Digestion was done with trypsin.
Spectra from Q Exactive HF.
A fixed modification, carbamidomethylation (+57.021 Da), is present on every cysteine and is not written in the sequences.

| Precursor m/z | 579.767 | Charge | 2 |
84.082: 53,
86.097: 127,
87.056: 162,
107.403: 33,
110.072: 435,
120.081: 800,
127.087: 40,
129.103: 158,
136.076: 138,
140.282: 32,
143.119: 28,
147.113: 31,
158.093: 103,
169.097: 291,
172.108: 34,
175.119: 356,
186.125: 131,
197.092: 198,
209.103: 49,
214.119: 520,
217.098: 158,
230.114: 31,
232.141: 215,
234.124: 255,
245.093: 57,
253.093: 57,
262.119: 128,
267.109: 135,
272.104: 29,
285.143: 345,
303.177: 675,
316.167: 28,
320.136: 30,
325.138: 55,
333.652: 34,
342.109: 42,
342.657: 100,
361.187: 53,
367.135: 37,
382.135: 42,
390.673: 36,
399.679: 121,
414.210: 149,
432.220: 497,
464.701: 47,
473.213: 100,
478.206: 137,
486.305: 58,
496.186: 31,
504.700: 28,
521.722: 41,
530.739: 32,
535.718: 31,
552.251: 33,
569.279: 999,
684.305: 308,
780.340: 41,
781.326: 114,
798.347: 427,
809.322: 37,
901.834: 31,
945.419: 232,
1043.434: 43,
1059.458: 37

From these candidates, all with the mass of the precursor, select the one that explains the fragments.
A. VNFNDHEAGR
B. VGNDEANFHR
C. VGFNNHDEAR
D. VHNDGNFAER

VNFNDHEAGR, labeled A.

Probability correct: 99%
What each peak is: {"87.056": "immonium N", "110.072": "immonium H", "120.081": "immonium F", "158.093": "y(1)-NH3", "175.119": "y(1)", "186.125": "a(2)", "197.092": "b(2)-NH3", "214.119": "b(2)", "232.141": "y(2)", "234.124": "internal-NF-CO", "253.093": "internal-DH", "262.119": "internal-NF", "267.109": "internal-HE", "285.143": "y(5)^2", "303.177": "y(3)", "333.652": "y(6)-H2O^2", "342.657": "y(6)^2", "361.187": "b(3)", "367.135": "internal-NDH", "382.135": "internal-DHE", "390.673": "y(7)-H2O^2", "399.679": "y(7)^2", "414.210": "y(4)-H2O", "432.220": "y(4)", "464.701": "y(8)-NH3^2", "473.213": "y(8)^2", "521.722": "y(9)-NH3^2", "552.251": "y(5)-NH3", "569.279": "y(5)", "684.305": "y(6)", "780.340": "y(7)-H2O", "781.326": "y(7)-NH3", "798.347": "y(7)", "945.419": "y(8)", "1059.458": "y(9)"}